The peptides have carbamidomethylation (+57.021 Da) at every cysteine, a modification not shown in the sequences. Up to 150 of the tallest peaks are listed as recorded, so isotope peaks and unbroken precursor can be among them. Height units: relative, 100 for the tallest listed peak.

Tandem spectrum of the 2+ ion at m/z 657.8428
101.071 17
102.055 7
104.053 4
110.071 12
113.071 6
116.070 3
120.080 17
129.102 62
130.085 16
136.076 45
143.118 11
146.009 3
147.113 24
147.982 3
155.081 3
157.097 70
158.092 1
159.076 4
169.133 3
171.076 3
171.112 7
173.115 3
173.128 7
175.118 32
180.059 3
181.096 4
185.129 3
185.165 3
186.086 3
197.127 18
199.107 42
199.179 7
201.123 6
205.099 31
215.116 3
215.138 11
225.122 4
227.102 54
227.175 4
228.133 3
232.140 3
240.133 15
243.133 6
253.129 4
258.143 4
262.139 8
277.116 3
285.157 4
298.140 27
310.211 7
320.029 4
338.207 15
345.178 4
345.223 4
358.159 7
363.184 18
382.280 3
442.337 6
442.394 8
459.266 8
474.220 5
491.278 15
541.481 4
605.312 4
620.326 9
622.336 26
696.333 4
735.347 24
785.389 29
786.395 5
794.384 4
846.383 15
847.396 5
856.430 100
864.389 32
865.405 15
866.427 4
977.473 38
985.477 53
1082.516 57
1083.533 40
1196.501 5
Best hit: [Gln->pyro-Glu]-QLILEDEKTDK (confidence 99%)
PTMs: cyclisation to pyroglutamate on the N-terminus
Formula: C57H95N13O22
Error: -0.3 ppm
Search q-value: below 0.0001
Precursor neutral mass: 1313.671 Da
Order not fixed by the main ion series: Q1-L2
Peak labels:
| m/z | ion |
|---|---|
| 129.102 | y1-H2O |
| 977.473 | y8 |
| 864.389 | y7 |
| 735.347 | y6 |
| 147.113 | y1 |
| 363.184 | y3 |
| 197.127 | a2 |
| 101.071 | imm(Q) |
| 130.085 | y1-NH3 |
| 338.207 | b3 |
| 491.278 | y4 |
| 846.383 | y7-H2O |
| 620.326 | y5 |
| 262.139 | y2 |
| 310.211 | a3 |
| 358.159 | internal-LED |
| 102.055 | imm(E) |
| 474.220 | internal-DEKT |
| 225.122 | b2 |
| 345.178 | y3-H2O |
Probable second peptide in the scan: TMPEAYYNLGR [z=2] - y1 175.118, y2 232.140, y3 345.223, y4 459.266, y6 785.389, y7 856.430, y9 1082.516

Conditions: Sample conditions: material: cell pellet. Protein digestion was performed with trypsin. Recorded on Q Exactive.